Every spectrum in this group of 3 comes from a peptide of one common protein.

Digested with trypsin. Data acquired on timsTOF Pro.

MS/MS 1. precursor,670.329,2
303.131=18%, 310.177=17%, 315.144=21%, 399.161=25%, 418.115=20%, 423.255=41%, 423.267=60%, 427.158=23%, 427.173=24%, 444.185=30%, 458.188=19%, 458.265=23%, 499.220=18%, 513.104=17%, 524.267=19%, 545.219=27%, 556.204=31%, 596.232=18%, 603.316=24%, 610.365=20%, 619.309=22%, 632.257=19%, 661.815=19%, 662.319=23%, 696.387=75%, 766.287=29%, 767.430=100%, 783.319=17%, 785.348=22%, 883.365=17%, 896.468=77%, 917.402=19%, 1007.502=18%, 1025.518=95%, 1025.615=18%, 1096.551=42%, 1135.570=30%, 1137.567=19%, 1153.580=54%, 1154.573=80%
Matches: {"WGAEEASSVLYK": 0.99}
Assignments: 310.18 [y2]; 423.26 [y3]; 696.39 [y6]; 767.43 [y7]; 896.47 [y8]; 1025.52 [y9]; 1096.55 [y10]; 1153.58 [y11]; 315.14 [b3]; 444.19 [b4]; 917.40 [b9]; 1007.50 [y9-H2O]; 1135.57 [y11-H2O]; 661.82 [precursor-NH3^2]; 662.32 [precursor-NH3^2 iso1]

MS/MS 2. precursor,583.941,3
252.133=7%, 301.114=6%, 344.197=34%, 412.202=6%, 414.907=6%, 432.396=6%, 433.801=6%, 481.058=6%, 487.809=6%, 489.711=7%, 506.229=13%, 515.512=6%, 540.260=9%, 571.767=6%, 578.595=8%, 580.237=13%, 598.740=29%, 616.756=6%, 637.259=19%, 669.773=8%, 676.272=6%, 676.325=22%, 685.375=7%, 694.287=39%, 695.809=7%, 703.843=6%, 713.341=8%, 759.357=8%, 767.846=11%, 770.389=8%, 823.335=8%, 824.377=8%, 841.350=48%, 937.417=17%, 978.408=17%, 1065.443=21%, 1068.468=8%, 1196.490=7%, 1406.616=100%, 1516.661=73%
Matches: {"SKQPIMSHFGGEGC[Carbamidomethyl]SK": 0.99}
Assignments: 580.24 [y5]; 637.26 [y6]; 694.29 [y7]; 841.35 [y8]; 978.41 [y9]; 489.71 [y9^2]; 1065.44 [y10]; 1196.49 [y11]; 598.74 [y11^2]; 1406.62 [y13]; 767.85 [y14^2]; 344.20 [b3]; 685.38 [b6]; 1516.66 [b14]; 676.27 [y7-H2O]; 823.34 [y8-H2O]; 301.11 [GGEG internal]; 713.34 [PIMSHF internal]

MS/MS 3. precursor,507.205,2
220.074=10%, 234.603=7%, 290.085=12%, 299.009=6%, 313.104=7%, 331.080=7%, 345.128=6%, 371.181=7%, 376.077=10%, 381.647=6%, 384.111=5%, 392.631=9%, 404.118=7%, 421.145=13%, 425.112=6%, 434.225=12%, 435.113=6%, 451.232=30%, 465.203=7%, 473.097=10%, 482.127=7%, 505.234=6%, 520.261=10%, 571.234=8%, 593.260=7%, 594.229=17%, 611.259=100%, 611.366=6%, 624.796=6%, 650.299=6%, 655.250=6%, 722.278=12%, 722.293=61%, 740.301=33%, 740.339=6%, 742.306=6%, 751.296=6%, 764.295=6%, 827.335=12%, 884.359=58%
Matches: {"EGSEC[Carbamidomethyl]EFR": 0.99}
Assignments: 451.23 [y3]; 611.26 [y4]; 740.30 [y5]; 827.34 [y6]; 884.36 [y7]; 593.26 [y4-H2O]; 594.23 [y4-NH3]; 722.29 [y5-H2O]

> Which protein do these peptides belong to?
trypsin (CFI, A0A673W3Y2, Salmo trutta).

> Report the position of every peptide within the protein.
SKQPIMSHFGGEGCSK (163-178), WGAEEASSVLYK (230-241), EGSECEFR (291-298).

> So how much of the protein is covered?
5% coverage, from 36 of 668 residues.